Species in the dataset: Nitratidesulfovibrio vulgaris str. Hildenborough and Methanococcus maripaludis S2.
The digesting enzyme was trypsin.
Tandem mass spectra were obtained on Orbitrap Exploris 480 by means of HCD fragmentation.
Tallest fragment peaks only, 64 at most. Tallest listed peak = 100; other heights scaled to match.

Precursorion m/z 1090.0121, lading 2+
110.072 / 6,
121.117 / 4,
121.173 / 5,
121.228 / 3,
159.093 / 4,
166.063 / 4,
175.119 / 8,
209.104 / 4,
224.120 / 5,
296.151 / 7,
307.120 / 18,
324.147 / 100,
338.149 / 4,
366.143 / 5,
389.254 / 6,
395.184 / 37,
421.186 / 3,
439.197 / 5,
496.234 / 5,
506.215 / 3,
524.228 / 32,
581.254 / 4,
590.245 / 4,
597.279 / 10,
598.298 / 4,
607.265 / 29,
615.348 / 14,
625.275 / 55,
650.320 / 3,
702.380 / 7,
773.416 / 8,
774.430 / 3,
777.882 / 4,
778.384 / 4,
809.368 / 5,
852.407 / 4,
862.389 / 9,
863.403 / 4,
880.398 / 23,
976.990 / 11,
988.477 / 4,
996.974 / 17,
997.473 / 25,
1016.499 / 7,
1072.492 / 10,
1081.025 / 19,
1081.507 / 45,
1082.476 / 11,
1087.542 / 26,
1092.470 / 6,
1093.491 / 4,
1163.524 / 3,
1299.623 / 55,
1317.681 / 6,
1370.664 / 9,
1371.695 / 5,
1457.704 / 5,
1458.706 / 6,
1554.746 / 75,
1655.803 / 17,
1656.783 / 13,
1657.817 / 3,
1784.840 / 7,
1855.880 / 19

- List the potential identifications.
  WHAETPSAPDAGGEASPETLR
Confidence in the match: secure

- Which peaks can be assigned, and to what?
  imm. H 110.072
imm. W 159.093
y1 175.119
HA internal 209.104
a2 296.151
b2 324.147
HAE internal 338.149
y3 389.254
b3 395.184
HAET internal 439.197
a4 496.234
b4-H2O 506.215
b4 524.228
a5 597.279
b5-H2O 607.265
y5 615.348
b5 625.275
y13²⁺ 650.320
y6 702.380
y7 773.416
y16²⁺ 777.882
y16²⁺ isotope 778.384
b7 809.368
a8 852.407
b8-H2O 862.389
b8 880.398
y20²⁺ 996.974
y20²⁺ isotope 997.473
y10 1016.499
precursor-NH3²⁺ 1081.507
y11 1087.542
b10 1092.470
b11 1163.524
y13 1299.623
y14 1370.664
y15 1457.704
y15 isotope 1458.706
y16 1554.746
y17 1655.803
y18 1784.840
y19 1855.880

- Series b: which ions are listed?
  b2, b3, b4, b5, b7, b8, b10 and b11.

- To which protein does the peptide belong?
  DUF4254 domain-containing protein (DVU_1886, Q72AV4, Nitratidesulfovibrio vulgaris), residues 31 to 51.

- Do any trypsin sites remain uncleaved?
  No missed cleavages.

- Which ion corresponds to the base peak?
  At m/z 324.147 the ion is b2, which denotes the first 2 residues (WH), charge 1+.